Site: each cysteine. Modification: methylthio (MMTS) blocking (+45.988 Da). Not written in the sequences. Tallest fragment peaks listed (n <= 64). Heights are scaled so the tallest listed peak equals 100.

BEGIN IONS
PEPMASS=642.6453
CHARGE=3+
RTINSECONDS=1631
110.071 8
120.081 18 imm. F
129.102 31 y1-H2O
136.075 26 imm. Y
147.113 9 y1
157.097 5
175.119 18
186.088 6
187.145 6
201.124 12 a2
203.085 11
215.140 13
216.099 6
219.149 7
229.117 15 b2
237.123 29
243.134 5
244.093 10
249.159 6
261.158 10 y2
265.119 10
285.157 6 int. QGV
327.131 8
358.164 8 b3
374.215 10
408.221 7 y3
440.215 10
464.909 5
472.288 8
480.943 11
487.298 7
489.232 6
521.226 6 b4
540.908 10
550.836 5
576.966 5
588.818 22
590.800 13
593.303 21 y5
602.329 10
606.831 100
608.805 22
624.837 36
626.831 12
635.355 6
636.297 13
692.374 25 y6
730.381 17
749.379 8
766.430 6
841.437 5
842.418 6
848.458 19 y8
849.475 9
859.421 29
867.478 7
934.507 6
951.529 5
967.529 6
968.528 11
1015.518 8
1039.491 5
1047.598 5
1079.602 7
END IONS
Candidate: LDEYLDNSQGVVGQFNK (confidence 99%)
Chemical formula: C84H128N22O30 | Theoretical neutral mass: 1924.9167 Da | Precursor error: -1.3 ppm | Bonds covered: 9 of 16 | Order not fixed by the main ion series: L1-D2, L5-Q9, G10-V11, G13-Q14

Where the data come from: Protease used: trypsin. The instrument in this experiment was Orbitrap Exploris 480; ions were fragmented by HCD.